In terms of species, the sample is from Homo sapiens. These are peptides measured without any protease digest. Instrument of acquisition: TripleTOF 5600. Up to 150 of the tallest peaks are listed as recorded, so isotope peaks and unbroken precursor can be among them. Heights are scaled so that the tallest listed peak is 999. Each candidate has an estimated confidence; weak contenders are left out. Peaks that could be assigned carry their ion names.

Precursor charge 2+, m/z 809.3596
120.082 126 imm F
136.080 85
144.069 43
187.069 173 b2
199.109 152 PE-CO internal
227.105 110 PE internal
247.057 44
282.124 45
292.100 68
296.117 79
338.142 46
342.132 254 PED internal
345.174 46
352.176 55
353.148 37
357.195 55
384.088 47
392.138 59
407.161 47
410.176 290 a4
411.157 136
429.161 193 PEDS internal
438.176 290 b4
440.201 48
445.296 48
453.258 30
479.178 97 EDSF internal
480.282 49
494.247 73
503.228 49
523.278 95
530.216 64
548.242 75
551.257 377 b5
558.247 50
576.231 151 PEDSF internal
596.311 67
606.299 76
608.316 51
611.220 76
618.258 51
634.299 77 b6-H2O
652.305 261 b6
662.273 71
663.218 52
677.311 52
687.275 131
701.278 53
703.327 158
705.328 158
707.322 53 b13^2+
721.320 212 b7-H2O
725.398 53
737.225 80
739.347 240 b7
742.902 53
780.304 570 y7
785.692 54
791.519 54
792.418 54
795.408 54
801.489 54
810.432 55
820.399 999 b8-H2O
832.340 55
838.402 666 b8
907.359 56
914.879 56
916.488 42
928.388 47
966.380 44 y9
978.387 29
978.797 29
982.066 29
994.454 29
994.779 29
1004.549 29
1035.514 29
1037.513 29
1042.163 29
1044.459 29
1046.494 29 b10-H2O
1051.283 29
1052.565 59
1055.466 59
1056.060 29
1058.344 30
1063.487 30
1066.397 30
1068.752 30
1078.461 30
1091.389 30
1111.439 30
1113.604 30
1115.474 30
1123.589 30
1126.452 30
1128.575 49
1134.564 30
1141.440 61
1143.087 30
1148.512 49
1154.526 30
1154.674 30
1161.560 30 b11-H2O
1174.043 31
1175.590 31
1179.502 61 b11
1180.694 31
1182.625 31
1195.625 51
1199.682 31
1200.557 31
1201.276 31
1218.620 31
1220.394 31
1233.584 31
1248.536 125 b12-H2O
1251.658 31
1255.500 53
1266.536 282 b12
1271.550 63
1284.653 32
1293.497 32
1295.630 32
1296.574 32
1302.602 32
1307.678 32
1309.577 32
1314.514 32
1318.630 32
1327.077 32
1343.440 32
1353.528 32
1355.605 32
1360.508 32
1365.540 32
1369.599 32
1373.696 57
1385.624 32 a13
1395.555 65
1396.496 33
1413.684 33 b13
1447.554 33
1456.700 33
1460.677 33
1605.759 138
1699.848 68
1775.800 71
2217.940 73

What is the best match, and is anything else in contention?
DANHITSVPEDSFEG
Certainty: 99%

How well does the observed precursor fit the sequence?
Taking 809.3550 as the calculated m/z, the error equals +5.7 ppm.

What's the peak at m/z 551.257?
m/z 551.257 is labelled b5, which refers to the first 5 residues (DANHI), charge 1+.

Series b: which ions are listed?
b2, b4, b5, b6, b7, b8, b11, b12 and b13.